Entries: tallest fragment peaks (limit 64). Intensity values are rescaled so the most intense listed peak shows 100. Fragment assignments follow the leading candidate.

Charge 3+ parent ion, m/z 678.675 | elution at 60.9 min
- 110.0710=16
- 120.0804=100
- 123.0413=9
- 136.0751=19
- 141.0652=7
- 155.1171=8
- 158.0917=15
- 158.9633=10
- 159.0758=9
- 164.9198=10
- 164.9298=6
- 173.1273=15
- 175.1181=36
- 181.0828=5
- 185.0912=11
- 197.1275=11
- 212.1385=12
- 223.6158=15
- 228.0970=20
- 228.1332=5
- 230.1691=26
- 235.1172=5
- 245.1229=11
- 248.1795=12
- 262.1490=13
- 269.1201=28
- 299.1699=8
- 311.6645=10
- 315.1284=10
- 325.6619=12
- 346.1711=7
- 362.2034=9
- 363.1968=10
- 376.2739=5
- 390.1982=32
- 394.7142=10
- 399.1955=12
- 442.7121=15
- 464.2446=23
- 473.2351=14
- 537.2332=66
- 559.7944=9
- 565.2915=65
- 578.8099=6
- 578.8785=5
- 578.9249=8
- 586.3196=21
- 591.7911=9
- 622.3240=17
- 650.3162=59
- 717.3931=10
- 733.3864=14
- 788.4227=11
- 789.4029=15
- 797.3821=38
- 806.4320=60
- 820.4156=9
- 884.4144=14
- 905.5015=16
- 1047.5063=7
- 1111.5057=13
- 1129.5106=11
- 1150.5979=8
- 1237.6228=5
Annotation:
120.08 F immonium
141.07 int(GT-H2O)
158.09 y1-NH3
159.08 int(GT)
175.12 y1
228.13 int(VQ)
230.17 tag ion
245.12 y2-NH3
262.15 y2
346.17 y3-NH3
362.20 a1
363.20 y3
390.20 b1
394.71 y7-H2O++
464.24 y4
473.24 b2-CH4SO
537.23 b2
565.29 y5
586.32 b3-CH4SO
622.32 a3
650.32 b3
733.39 b4-CH4SO
788.42 y7-H2O
789.40 y7-NH3
797.38 b4
806.43 y7
820.42 b5-CH4SO
884.41 b5
905.50 y8
1111.51 b8-H2O
1129.51 b8
1150.60 y11
1237.62 y12
Proposed peptide: [TMT6plex]-C[Carbamidomethyl]M[Oxidation]LFSSGTVQLTTTSR [99%]
Mods: a TMT 6/10/11-plex tag on the N-terminus, carbamidomethylation on C1 and oxidation on M2
Chemical formula: C82[13C]4H145N22[15N]O29S2
Matched intensity: 70%
Backbone bonds with an ion: 12 of 15
Protein match: PHD finger protein 6 (Phf6, Q9D4J7)
Position in protein: 242-257
Species: Mus musculus
Measured neutral mass: 2033.003 Da

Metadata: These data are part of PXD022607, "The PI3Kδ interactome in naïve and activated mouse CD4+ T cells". The sample originates from Mus musculus. Recorded for this sample: material: CD4+ T cell blasts; extract: streptavidin affinity purification; mixed: p110δ-AviTag vs control pull-down, unstimulated vs TCR-stimulated. Digestion: trypsin. These are HCD spectra acquired on Q Exactive Plus.